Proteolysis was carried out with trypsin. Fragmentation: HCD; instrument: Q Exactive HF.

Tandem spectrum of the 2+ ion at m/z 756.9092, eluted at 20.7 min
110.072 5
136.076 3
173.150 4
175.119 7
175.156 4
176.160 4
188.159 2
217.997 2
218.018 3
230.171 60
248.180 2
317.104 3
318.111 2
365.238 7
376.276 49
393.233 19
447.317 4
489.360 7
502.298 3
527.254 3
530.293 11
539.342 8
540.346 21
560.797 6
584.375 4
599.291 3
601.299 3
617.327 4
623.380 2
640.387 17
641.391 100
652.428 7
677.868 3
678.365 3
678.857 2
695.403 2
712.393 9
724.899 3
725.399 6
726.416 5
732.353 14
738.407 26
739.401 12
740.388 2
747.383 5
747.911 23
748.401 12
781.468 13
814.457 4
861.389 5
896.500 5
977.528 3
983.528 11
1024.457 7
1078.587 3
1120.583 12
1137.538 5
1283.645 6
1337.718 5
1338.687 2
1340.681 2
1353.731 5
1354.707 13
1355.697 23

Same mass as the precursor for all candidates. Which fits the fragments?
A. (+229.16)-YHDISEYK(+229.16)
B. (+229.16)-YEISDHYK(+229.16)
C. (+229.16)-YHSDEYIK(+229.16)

The answer is C.

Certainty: 99%
Marked peaks:
- 110.072: immonium H
- 136.076: immonium Y
- 230.171: cleaved tag
- 365.238: a1
- 376.276: y1
- 393.233: b1
- 489.360: y2
- 502.298: a2
- 530.293: b2
- 560.797: y7²⁺
- 617.327: b3
- 652.428: y3
- 732.353: b4
- 747.911: prec-H2O²⁺
- 748.401: prec-NH3²⁺
- 781.468: y4
- 861.389: b5
- 896.500: y5
- 983.528: y6
- 1024.457: b6
- 1120.583: y7
- 1137.538: b7